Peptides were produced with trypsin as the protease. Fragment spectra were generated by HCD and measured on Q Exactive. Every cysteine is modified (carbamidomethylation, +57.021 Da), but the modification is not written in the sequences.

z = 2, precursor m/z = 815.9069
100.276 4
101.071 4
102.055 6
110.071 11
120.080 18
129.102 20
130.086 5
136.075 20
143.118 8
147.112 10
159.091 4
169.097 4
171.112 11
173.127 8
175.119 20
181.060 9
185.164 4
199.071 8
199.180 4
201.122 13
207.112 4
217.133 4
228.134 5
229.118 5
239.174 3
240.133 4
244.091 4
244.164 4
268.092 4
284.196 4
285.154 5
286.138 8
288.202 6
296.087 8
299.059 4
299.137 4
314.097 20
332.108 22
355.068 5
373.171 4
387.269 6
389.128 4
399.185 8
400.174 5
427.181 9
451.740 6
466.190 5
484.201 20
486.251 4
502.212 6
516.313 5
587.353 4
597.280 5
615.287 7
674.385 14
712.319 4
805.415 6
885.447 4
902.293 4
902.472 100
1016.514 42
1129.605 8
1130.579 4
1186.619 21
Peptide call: ESDLGLNPMSAEVIR, 0.99
Modifications: none; Elemental formula: C68H115N19O25S; Monoisotopic mass: 1629.8032 Da; Cleavages seen: 12 of 14; Order not fixed by the main ion series: E1-D3
Peak labels:
- 102.055: a1
- 143.118: internal LG-CO
- 171.112: internal LG
- 175.119: y1
- 199.071: b2-H2O
- 201.122: internal DL-CO
- 228.134: internal LN
- 229.118: internal DL
- 284.196: internal LGL
- 285.154: internal GLN
- 286.138: internal DLG
- 288.202: y2
- 314.097: b3-H2O
- 332.108: b3
- 373.171: internal SDLG
- 387.269: y3
- 427.181: b4-H2O
- 451.740: y8²⁺
- 484.201: b5-H2O
- 502.212: b5
- 516.313: y4
- 587.353: y5
- 597.280: b6-H2O
- 674.385: y6
- 805.415: y7
- 885.447: y8-NH3
- 902.472: y8
- 1016.514: y9
- 1129.605: y10
- 1186.619: y11